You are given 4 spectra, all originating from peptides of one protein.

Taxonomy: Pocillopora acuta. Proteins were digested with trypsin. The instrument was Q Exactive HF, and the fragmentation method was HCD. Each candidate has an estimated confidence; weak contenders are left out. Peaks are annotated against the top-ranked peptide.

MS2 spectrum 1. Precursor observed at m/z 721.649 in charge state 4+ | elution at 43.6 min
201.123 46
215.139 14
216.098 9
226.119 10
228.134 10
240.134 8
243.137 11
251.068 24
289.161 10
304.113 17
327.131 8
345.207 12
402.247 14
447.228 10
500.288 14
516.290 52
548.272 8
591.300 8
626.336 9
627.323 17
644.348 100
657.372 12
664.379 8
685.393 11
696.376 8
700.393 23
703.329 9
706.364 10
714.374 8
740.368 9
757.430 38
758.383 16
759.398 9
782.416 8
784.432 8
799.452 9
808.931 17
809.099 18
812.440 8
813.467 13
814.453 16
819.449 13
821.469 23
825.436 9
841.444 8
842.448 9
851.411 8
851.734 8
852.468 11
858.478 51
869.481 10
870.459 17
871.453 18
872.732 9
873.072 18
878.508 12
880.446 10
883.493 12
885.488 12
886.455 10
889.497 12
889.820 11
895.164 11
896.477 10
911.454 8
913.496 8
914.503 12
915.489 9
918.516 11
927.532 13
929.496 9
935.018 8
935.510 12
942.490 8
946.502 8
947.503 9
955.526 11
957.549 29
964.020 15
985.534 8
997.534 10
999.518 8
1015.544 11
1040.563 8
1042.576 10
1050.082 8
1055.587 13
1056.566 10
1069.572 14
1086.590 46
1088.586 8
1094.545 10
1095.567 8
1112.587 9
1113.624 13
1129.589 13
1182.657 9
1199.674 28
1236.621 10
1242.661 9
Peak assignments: 201.123: b2, 215.139: internal TL, 216.098: internal NT, 228.134: internal NL, 289.161: y2, 402.247: y3, 516.290: y4, 627.323: y5-NH3, 644.348: y5, 657.372: y17^3, 757.430: y6, 821.469: y14^2, 841.444: y7-NH3, 858.478: y7, 895.164: y23^3, 896.477: b8-H2O, 914.503: b8, 955.526: b17-NH3^2, 957.549: y8, 964.020: b17^2, 997.534: b9-H2O, 1015.544: b9, 1069.572: y9-NH3, 1086.590: y9, 1113.624: y19^2, 1129.589: b10, 1182.657: y10-NH3, 1199.674: y10, 1242.661: b11
First choice: SLENTLKQTNLSLNKLEVTIQNLNR
Estimated probability: 0.99
Lower-ranked matches: none found

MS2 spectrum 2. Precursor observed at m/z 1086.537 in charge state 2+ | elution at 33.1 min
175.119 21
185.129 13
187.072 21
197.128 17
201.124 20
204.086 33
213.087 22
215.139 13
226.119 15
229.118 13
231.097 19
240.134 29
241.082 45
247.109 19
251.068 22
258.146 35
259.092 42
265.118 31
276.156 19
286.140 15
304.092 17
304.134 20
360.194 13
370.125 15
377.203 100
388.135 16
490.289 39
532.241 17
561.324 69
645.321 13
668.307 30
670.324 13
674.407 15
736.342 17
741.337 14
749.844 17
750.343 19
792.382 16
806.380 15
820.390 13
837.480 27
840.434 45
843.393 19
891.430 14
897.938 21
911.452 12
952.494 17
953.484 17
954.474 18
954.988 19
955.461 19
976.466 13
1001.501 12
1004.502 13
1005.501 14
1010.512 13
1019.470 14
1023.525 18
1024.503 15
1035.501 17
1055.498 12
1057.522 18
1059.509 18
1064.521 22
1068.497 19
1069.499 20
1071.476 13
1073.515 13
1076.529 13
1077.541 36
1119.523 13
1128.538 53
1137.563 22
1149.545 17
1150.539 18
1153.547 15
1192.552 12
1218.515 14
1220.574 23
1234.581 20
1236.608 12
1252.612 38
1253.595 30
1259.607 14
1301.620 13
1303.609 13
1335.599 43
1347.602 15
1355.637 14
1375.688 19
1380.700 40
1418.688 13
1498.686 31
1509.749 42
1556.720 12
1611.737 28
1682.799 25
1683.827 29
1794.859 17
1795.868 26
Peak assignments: 185.129: internal IA, 187.072: internal AD, 197.128: internal TI-H2O, 201.124: internal ID-CO, 213.087: internal TE-H2O, 215.139: internal TI, 229.118: internal ID, 231.097: internal TE, 247.109: b2-H2O, 258.146: y2-H2O, 265.118: b2, 276.156: y2, 286.140: internal IDG, 360.194: b3-H2O, 377.203: y3, 490.289: y4, 532.241: b5-H2O, 561.324: y5, 645.321: b6-H2O, 668.307: b12^2, 674.407: y6, 741.337: b13-NH3^2, 749.844: b13^2, 750.343: b13^2 M+1, 792.382: b7, 806.380: b14^2, 837.480: y7, 840.434: y15^2, 897.938: y16^2, 952.494: y8, 954.474: y17^2, 1023.525: y9, 1035.501: b9, 1077.541: prec-H2O^2, 1137.563: y10, 1149.545: b10, 1150.539: b10 M+1, 1220.574: b11, 1234.581: y11-H2O, 1252.612: y11, 1335.599: b12, 1380.700: y12, 1498.686: b13, 1509.749: y13, 1611.737: b14, 1682.799: b15, 1794.859: y16, 1795.868: b16
First choice: YTIDGLEKDNADYIAITEK
Estimated probability: 0.99
Lower-ranked matches: none found

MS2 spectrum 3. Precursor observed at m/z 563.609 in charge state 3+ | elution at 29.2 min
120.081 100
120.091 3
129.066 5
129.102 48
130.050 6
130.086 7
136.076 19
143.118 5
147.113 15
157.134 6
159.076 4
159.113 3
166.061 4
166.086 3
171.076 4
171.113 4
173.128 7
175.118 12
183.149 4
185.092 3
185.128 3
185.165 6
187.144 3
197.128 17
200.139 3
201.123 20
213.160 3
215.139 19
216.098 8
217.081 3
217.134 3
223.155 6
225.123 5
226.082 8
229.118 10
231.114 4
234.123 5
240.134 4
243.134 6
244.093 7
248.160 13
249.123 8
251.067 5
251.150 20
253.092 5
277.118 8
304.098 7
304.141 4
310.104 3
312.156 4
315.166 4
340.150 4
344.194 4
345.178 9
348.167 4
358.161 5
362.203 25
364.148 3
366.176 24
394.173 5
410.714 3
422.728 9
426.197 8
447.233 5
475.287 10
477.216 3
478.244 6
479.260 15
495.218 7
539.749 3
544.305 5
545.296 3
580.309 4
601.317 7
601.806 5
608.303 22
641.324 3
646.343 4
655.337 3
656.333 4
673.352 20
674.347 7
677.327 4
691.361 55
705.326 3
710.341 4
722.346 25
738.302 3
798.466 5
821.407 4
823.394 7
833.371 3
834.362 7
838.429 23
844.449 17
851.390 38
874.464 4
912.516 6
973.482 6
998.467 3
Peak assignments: 120.081: imm(F), 129.102: y1-H2O, 130.086: y1-NH3, 147.113: y1, 173.128: internal SI-CO, 201.123: internal SI, 215.139: internal LE-CO, 216.098: internal NT, 217.081: internal ES, 223.155: a2, 225.123: internal LE-H2O, 226.082: internal EN-H2O, 229.118: internal DL, 240.134: b4^2, 243.134: internal LE, 244.093: internal EN, 248.160: y2, 249.123: internal EF-CO, 251.150: b2, 253.092: internal HD, 277.118: internal EF, 315.166: internal SIN, 340.150: internal DLE-H2O, 344.194: y3-H2O, 345.178: y3-NH3, 348.167: b3-H2O, 358.161: internal DLE, 362.203: y3, 364.148: internal FES, 366.176: b3, 410.714: y7-H2O^2, 426.197: b7^2, 475.287: y4, 479.260: b4, 495.218: internal HDLE, 544.305: y5-H2O, 545.296: y5-NH3, 580.309: a5, 608.303: b5, 673.352: y6-H2O, 691.361: y6, 705.326: b6-NH3, 722.346: b6, 821.407: y7-NH3, 823.394: a7, 833.371: b7-H2O, 834.362: b7-NH3, 838.429: y7, 851.390: b7
First choice: IHDLENEFESINTK
Estimated probability: 0.99
Lower-ranked matches: none found

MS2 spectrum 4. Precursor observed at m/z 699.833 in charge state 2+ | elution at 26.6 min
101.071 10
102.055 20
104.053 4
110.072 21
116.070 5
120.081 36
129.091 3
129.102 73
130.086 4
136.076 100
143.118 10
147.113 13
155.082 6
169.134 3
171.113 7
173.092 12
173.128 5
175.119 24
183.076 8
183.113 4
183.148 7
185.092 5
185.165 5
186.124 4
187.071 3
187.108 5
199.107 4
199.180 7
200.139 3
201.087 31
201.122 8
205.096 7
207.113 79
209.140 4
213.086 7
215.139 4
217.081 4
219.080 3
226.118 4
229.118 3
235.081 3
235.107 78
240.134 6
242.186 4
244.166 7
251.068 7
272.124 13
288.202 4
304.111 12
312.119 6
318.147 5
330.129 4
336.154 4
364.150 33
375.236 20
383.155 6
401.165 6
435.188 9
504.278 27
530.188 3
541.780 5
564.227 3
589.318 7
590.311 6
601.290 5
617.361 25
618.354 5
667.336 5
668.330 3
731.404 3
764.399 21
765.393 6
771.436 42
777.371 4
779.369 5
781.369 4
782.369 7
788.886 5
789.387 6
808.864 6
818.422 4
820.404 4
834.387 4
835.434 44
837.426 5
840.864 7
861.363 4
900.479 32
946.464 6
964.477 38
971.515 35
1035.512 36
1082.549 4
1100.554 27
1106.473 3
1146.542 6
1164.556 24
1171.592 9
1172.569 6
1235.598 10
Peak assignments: 102.055: imm(E), 104.053: imm(M), 136.076: imm(Y), 173.092: internal AE-CO, 173.128: internal SL-CO, 175.119: y1, 183.076: internal AE-H2O, 183.113: internal SL-H2O, 201.087: internal AE, 201.122: internal SL, 207.113: a2, 217.081: internal ES, 219.080: internal AM[+15.9949], 235.107: b2, 272.124: internal AEA, 288.202: y2, 312.119: internal EAE-H2O, 330.129: internal EAE, 336.154: a3, 364.150: b3, 375.236: y3, 401.165: internal AEAE, 435.188: b4, 504.278: y4, 564.227: b5, 617.361: y5, 764.399: y6, 771.436: y7-CH4SO, 835.434: y7, 900.479: y8-CH4SO, 946.464: y8-H2O, 964.477: y8, 971.515: y9-CH4SO, 1035.512: y9, 1100.554: y10-CH4SO, 1146.542: y10-H2O, 1164.556: y10, 1171.592: y11-CH4SO, 1235.598: y11
First choice: YAEAEAM[+15.9949]IESLR
Estimated probability: 0.99
Lower-ranked matches: none found

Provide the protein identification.
Uncharacterized protein (pdam_00001018, A0A3M6T619, Pocillopora damicornis).